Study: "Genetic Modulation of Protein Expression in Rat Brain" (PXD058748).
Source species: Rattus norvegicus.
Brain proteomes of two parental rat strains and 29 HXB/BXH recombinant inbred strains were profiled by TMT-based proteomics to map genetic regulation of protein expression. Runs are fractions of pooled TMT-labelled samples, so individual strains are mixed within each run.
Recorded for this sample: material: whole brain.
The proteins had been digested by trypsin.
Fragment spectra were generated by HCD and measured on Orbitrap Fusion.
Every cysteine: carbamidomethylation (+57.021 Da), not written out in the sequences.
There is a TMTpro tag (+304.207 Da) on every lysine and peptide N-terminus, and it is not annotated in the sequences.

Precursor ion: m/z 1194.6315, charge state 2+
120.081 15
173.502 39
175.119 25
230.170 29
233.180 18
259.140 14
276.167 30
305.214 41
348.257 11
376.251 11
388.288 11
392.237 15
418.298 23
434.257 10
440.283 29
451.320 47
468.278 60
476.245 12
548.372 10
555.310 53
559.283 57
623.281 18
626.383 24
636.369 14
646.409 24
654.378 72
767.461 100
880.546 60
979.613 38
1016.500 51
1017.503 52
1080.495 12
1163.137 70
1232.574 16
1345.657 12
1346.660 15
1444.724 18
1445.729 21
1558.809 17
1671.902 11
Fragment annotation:
mz,ion
767.461,b4
654.378,b3
468.278,b1
880.546,b5
559.283,y5-CH4SO
555.310,b2
1017.503,y10-CH4SO iso1
1016.500,y10-CH4SO
305.214,tag ion
979.613,b6
276.167,y2
440.283,a1
175.119,y1
626.383,a3
1445.729,y14-CH4SO iso1
1444.724,y14-CH4SO
623.281,y5
1232.574,y12-CH4SO
1346.660,y13-CH4SO iso1
259.140,y2-NH3
636.369,b3-H2O
1080.495,y10
476.245,y4
1345.657,y13-CH4SO
Ranking: {"YSVLLVLTDGVVSDM(ox)AETR": "near certain, 99%"}
Modified residues: oxidation on M15
Calculated monoisotopic mass: 2387.2579 Da
Error: -3.9 ppm
Matched intensity: 70%
Bond coverage: 11 of 18
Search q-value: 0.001
Taxon: Rattus norvegicus
Neutral mass: 2387.248 Da
Residues whose order the peaks leave open: L7-D9, G10-D14, A16-E17